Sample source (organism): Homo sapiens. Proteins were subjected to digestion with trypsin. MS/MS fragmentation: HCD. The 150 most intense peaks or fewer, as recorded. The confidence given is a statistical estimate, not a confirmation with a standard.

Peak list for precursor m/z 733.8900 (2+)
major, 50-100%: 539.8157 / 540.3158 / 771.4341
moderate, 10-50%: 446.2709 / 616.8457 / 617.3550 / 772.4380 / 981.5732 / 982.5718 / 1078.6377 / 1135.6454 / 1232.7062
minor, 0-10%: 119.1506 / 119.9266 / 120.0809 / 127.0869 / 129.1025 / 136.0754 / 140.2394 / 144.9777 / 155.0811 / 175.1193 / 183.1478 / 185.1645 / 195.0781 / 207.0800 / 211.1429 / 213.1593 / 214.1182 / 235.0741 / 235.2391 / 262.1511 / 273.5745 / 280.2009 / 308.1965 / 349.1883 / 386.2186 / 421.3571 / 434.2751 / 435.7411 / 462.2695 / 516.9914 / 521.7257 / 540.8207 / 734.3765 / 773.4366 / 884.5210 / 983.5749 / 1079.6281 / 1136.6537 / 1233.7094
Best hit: M(+15.99)SPGPPIPLDIASR [fairly confident, 90%]
Monoisotopic mass: 1465.7599 Da | Error: +3.8 ppm | Matched intensity: 80% | Cleavages seen: 9 of 13 | Source protein: Transcription factor HIVEP2 (HIVEP2, P31629) | Protein positions: 295-308 | Species: Homo sapiens | Measured neutral mass: 1465.765 Da
Peak assignments:
* 539.8157 = y10(2+)
* 771.4341 = y7
* 540.3158 = y10(2+) isotope
* 981.5732 = y9
* 772.4380 = y7 isotope
* 616.8457 = y12(2+)
* 446.2709 = y4
* 982.5718 = y9 isotope
* 1232.7062 = y12
* 1135.6454 = y11
* 308.1965 = int. PPI
* 540.8207 = y10(2+) 2nd isotope
* 462.2695 = int. PGPPI
* 155.0811 = int. PG
* 1233.7094 = y12 isotope
* 1136.6537 = y11 isotope
* 262.1511 = y2
* 386.2186 = y7(2+)
* 884.5210 = y8
* 235.0741 = b2
* 773.4366 = y7 2nd isotope
* 983.5749 = y9 2nd isotope
* 207.0800 = a2
* 349.1883 = int. PGPP
* 183.1478 = int. PI-CO
* 211.1429 = int. PI
* 175.1193 = y1
* 127.0869 = int. PG-CO